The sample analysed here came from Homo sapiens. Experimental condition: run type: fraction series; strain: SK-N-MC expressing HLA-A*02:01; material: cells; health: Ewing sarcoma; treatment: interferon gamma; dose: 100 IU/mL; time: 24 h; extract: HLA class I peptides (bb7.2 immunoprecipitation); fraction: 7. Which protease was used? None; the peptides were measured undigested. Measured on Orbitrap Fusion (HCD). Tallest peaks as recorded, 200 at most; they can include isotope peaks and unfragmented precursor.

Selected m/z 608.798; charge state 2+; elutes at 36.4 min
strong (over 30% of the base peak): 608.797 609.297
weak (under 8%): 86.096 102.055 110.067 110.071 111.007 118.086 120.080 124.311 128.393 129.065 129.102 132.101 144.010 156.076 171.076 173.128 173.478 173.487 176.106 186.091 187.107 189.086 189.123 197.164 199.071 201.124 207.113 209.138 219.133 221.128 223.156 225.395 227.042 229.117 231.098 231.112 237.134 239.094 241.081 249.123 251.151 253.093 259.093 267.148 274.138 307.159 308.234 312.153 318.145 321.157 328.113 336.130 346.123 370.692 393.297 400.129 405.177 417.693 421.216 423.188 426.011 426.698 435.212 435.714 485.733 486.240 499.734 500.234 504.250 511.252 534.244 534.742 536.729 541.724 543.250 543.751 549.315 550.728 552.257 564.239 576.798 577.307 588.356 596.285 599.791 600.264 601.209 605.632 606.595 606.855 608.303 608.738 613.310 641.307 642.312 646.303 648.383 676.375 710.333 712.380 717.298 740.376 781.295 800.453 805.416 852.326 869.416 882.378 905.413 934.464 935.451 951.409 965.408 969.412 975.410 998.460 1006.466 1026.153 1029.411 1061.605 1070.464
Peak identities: 86.10 is immonium L/I, 102.06 is immonium E, 110.07 is immonium H, 132.10 is y1, 201.12 is y2-H2O, 219.13 is y2, 312.15 is b5-H2O 2+, 321.16 is b5 2+, 328.11 is internal EES-H2O, 346.12 is internal EES, 370.69 is b6 2+, 400.13 is internal M(ox)DH, 426.70 is b7-NH3 2+, 435.21 is b7 2+, 435.71 is b7 2+ 13C, 499.73 is b8 2+, 500.23 is b8 2+ 13C, 504.25 is b4, 534.24 is b9-H2O 2+, 534.74 is b9-H2O 2+ 13C, 543.25 is b9 2+, 543.75 is b9 2+ 13C, 576.80 is precursor-CH4SO 2+, 577.31 is b5-CH4SO, 599.79 is precursor-H2O 2+, 608.80 is precursor 2+, 609.30 is precursor 2+ 13C, 613.31 is a5, 641.31 is b5, 642.31 is b5 13C, 676.38 is b6-CH4SO, 712.38 is a6, 740.38 is b6, 805.42 is b7-CH4SO, 869.42 is b7, 934.46 is b8-CH4SO, 975.41 is y8, 998.46 is b8
Proposed peptide: KIM(ox)DHVEESL
Conf.: 99%
Lower-ranked matches: none in contention
Chemical formula: C51H85N13O19S | Backbone bonds with an ion: 7 of 9 | Protein match: Integrator complex assembly factor BRAT1 (BRAT1, Q6PJG6) | Location: 197-206 | Taxon: Homo sapiens | Measured neutral mass: 1215.581 Da | Order not fixed by the main ion series: K1-I2, M3-D4